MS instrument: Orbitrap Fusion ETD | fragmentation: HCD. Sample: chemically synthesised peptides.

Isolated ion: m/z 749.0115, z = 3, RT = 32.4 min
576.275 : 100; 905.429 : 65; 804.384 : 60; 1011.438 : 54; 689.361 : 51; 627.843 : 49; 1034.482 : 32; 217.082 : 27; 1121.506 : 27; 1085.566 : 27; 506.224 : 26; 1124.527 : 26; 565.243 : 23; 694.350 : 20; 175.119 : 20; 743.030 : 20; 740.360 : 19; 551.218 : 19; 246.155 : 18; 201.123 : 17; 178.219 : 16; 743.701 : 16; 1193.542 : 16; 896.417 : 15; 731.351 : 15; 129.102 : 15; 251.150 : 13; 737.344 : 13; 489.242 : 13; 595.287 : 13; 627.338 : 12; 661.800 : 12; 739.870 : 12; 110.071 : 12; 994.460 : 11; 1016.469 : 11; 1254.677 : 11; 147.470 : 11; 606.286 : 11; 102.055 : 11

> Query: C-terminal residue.
Arginine, i.e. R.

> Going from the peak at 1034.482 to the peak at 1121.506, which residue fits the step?
The spacing comes out at 87.024. That corresponds to serine (S), residue mass 87.032.

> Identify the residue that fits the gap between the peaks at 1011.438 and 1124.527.
It works out to 113.089, which fits leucine or isoleucine (L/I) (residue mass 113.084).

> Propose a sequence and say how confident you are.
LDTHQVSDDLSETDISNEAR
Estimated confidence: high
Not ruled out: none in contention

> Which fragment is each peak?
102.055 = imm E | 110.071 = imm H | 175.119 = y1 | 201.123 = a2 | 217.082 = internal DT | 246.155 = y2 | 489.242 = y4 | 506.224 = b9(2+) | 576.275 = y5 | 595.287 = b5 | 606.286 = b11(2+) | 661.800 = b12-H2O(2+) | 689.361 = y6 | 694.350 = b6 | 804.384 = y7 | 896.417 = b8 | 905.429 = y8 | 1011.438 = b9 | 1016.469 = y9-H2O | 1034.482 = y9 | 1121.506 = y10 | 1124.527 = b10 | 1193.542 = b11-H2O

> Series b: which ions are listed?
b5, b6, b8, b9, b10 and b11.

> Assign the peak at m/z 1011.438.
The peak at m/z 1011.438 is assigned to b9, which represents the first 9 residues (LDTHQVSDD), charge 1+.

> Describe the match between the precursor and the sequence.
Since the calculated m/z is 749.0120, the error works out to -0.7 ppm.

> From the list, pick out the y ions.
y1, y2, y4, y5, y6, y7, y8, y9 and y10.